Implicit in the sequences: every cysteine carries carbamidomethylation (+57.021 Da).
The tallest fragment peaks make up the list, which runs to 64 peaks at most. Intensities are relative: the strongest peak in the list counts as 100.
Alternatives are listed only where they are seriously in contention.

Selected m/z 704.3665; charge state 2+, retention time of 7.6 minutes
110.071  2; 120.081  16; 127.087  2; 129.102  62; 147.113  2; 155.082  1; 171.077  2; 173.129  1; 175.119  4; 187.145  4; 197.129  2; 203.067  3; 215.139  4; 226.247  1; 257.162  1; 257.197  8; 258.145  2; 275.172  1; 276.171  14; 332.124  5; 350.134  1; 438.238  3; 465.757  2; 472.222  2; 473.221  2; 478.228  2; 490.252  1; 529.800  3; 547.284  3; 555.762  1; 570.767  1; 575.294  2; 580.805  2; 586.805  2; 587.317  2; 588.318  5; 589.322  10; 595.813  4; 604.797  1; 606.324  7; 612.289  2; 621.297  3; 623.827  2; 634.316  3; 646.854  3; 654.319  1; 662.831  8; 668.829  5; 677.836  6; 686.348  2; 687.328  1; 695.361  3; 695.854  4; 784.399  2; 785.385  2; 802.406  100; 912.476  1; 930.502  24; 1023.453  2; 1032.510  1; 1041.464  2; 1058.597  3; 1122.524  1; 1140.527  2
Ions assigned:
175.119	y1
547.284	y5
634.316	y6
802.406	y8
930.502	y9
465.757	y9(2+)
1058.597	y10
529.800	y10(2+)
646.854	y12(2+)
203.067	b2
350.134	b3
478.228	b4
606.324	b5
784.399	y8-H2O
785.385	y8-NH3
332.124	b3-H2O
588.318	b5-H2O
686.348	b6-NH3
695.361	prec-H2O(2+)
695.854	prec-NH3(2+)
257.197	int. KK
276.171	int. FK
120.081	Imm-F
Call: DSFKKPASPTSSR
Probability correct: 0.99
Also possible: none in contention
Mods: none
Error: +2.2 ppm
Neutral mass: 1406.718 Da
Order not shown by the fragments: P6-A7, P9-S12

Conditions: The protein sample was treated with trypsin for digestion. The instrument in this experiment was Orbitrap Exploris 480.